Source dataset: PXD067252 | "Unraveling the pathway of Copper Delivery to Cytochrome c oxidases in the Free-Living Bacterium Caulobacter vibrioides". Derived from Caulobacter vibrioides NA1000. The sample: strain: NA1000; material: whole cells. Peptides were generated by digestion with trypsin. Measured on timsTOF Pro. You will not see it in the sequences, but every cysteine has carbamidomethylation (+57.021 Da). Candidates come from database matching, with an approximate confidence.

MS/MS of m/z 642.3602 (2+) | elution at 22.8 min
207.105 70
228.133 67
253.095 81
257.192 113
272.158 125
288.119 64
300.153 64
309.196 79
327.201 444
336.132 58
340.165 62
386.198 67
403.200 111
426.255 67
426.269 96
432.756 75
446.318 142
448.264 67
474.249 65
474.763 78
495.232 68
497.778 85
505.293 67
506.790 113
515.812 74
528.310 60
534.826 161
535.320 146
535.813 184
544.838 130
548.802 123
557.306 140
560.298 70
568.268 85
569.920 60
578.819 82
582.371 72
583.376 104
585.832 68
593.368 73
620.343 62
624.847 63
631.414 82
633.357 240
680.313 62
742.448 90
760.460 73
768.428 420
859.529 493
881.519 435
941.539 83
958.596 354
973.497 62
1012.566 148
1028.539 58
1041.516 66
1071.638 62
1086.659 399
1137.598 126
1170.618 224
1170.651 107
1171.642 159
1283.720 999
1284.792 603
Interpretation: LGTMLADHGLKK
Reliability: 99%
Other candidates: none
Modified residues: none | Formula: C56H98N16O16S | Theoretical neutral mass: 1282.7067 Da | Intensity explained: 27% | Protein: Transcription-repair-coupling factor (mfd, A0A0H3C9F5) | Residues: 406-417 | Order not shown by the fragments: A6-D7, H8-K11
Fragment ions: b3 at 272.158 | int LAD at 300.153 | b4 at 403.200 | y8-NH3^2+ at 432.756 | y9-H2O^2+ at 497.778 | y9^2+ at 506.790 | y10-NH3^2+ at 548.802 | y10^2+ at 557.306 | b11-H2O^2+ at 560.298 | y5 at 582.371 | prec-H2O^2+ at 633.357 | y7 at 768.428 | y8 at 881.519 | y9 at 1012.566 | b11 at 1137.598 | y11 at 1170.618
Apparently also in the isolation window: VVQVVEDLKKK (2+), giving b3 at 327.201 | b4 at 426.269 | y5 at 631.414 | y8 at 958.596